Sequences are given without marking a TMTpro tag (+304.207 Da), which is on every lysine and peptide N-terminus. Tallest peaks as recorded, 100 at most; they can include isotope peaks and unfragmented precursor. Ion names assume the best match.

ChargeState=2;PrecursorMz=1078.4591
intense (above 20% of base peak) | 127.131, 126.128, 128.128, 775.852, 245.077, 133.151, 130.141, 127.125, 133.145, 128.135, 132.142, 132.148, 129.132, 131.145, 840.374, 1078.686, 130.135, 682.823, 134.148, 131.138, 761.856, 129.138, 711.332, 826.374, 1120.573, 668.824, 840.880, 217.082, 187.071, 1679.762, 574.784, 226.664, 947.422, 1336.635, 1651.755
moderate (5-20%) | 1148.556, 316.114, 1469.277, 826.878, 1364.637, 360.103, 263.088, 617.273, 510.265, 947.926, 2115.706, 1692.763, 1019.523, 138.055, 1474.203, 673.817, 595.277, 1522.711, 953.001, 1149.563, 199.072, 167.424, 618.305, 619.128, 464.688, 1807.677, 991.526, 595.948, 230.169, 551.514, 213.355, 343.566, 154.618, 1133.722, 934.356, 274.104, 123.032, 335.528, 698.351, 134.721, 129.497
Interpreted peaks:
- y2 +ED, 263.088
- b9, 1019.523
- b9(2+), 510.265
- b10 +E, 1148.556
- b10(2+), 574.784
- b11(2+) +S, 618.305
- b12 +E, 1364.637
- b12(2+), 682.823
- b13(2+) +G, 711.332
- b14(2+) +E, 775.852
- b15 +E, 1679.762
- b15(2+), 840.374
- b17(2+) +VD, 947.422
- y2-H2O, 245.077
- y3-H2O, 360.103
- b12-H2O(2+), 673.817
- a9, 991.526
- a10, 1120.573
- a12, 1336.635
- a15, 1651.755
- GE internal, 187.071
- ES-H2O internal, 199.072
- ES internal, 217.082
- SEG internal, 274.104
- GEE internal, 316.114
- tag reporter, 126.128
- tag reporter, 127.125
- tag reporter, 127.131
- tag reporter, 128.128
- tag reporter, 128.135
- tag reporter, 129.132
- tag reporter, 129.138
- tag reporter, 130.135
- tag reporter, 130.141
- tag reporter, 131.138
- tag reporter, 131.145
- tag reporter, 132.142
- tag reporter, 132.148
- tag reporter, 133.145
- tag reporter, 133.151
- tag reporter, 134.148
- b15(2+) 13C, 840.880
- b17(2+) 13C, 947.926
- b10 13C, 1149.563
Possible sequences:
- RGGGSGGGEESEGEEVDED - 90%
Modified residues: only the fixed ones; Chemical formula: C77[13C]7H131N23[15N]2O41; Precursor error: -3.4 ppm; From protein: Transcriptional regulator protein Pur-beta (PURB, Q96QR8); Protein positions: 294-312

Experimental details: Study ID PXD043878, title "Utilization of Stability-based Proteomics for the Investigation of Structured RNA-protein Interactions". Taxon: Homo sapiens. Sample conditions: strain: LNCaP; material: nuclear lysate. The proteins were cleaved with trypsin. Fragmentation by HCD; spectra measured on Orbitrap Exploris 480.